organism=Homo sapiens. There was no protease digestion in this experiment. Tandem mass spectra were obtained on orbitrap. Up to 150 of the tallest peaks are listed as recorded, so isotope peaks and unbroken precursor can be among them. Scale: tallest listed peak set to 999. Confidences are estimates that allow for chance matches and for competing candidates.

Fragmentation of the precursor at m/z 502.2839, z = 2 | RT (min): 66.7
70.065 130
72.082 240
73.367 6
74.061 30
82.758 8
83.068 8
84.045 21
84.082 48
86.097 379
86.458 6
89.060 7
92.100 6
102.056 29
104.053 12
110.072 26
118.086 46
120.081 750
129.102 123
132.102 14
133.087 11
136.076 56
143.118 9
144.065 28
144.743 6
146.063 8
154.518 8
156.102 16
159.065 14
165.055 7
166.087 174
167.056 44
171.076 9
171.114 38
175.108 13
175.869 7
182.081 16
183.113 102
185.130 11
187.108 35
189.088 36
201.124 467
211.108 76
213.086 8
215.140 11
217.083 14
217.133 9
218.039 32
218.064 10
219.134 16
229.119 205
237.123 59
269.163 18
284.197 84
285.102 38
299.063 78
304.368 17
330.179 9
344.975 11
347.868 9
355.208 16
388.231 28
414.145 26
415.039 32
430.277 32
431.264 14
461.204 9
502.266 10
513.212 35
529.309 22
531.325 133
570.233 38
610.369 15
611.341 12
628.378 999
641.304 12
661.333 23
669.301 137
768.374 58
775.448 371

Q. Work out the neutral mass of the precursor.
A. From (m/z − 1.00728) × 2 we get 1002.553 Da.

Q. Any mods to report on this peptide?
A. None.

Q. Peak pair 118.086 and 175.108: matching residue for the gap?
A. That is a gap of 57.022, so it matches glycine (G) (residue mass 57.021).

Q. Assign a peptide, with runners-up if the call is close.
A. EVFPTRVGV (0.99)

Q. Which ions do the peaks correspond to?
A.
| m/z | ion |
|---|---|
| 118.086 | y1 |
| 175.108 | y2 |
| 430.277 | y4 |
| 531.325 | y5 |
| 628.378 | y6 |
| 775.448 | y7 |
| 388.231 | y7++ |
| 229.119 | b2 |
| 610.369 | y6-H2O |
| 211.108 | b2-H2O |
| 102.056 | a1 |
| 201.124 | a2 |
| 355.208 | internal PTR |
| 70.065 | imm P |
| 72.082 | imm V |
| 74.061 | imm T |
| 84.045 | imm E-H2O |
| 120.081 | imm F |
Further peaks fit a co-eluting peptide: M[Oxidation]HEVGVVAF, 2+, precursor 502.75. Ions: y1 166.087, y2 237.123, b2 285.102, b3 414.145, b4 513.212, b5 570.233, b6 669.301, b7 768.374